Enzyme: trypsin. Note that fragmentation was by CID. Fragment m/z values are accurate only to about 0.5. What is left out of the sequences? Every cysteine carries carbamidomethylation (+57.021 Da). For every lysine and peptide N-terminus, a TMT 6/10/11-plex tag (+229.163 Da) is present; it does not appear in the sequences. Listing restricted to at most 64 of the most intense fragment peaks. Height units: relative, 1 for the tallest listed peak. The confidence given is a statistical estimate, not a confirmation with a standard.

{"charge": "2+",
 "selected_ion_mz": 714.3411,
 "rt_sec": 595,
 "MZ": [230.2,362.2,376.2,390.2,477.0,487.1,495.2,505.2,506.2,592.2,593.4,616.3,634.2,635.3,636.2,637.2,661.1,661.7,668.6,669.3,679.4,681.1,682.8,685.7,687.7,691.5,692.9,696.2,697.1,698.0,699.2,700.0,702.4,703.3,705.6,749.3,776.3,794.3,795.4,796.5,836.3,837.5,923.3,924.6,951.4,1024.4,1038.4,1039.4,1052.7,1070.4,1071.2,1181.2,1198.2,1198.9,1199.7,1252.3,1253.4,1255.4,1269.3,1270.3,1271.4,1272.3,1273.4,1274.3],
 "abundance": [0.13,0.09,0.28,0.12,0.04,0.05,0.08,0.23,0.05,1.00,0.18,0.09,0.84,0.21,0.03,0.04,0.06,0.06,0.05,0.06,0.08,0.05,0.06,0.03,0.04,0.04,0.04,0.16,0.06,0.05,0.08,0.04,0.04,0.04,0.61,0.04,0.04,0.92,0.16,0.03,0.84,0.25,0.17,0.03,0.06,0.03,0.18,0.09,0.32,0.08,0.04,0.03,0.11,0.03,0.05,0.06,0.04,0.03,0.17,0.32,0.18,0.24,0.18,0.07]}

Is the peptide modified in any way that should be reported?
No, none to report.

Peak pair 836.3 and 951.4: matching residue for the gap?
That is a gap of 115.1, so it matches aspartate (D) (residue mass 115.0).

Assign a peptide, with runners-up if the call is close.
CSDSDEEK (0.99)

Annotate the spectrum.
362.2 = a1 | 376.2 = y1 | 390.2 = b1 | 505.2 = y2 | 506.2 = y2 13C | 592.2 = b3 | 616.3 = y3-H2O | 634.2 = y3 | 635.3 = y3 13C | 679.4 = b4 | 705.6 = prec-H2O(2+) | 749.3 = y4 | 776.3 = b5-H2O | 794.3 = b5 | 795.4 = b5 13C | 836.3 = y5 | 837.5 = y5 13C | 923.3 = b6 | 951.4 = y6 | 1024.4 = a7 | 1038.4 = y7 | 1039.4 = y7 13C

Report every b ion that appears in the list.
b1, b3, b4, b5 and b6.

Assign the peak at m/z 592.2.
m/z 592.2 is due to b3, that is, the first 3 residues (CSD), charge 1+.

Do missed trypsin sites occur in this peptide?
No missed cleavages.

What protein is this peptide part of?
Clathrin interactor 1 (CLINT1, Q14677, Homo sapiens), residues 231 to 238; it is shared, with other genes numbering 1.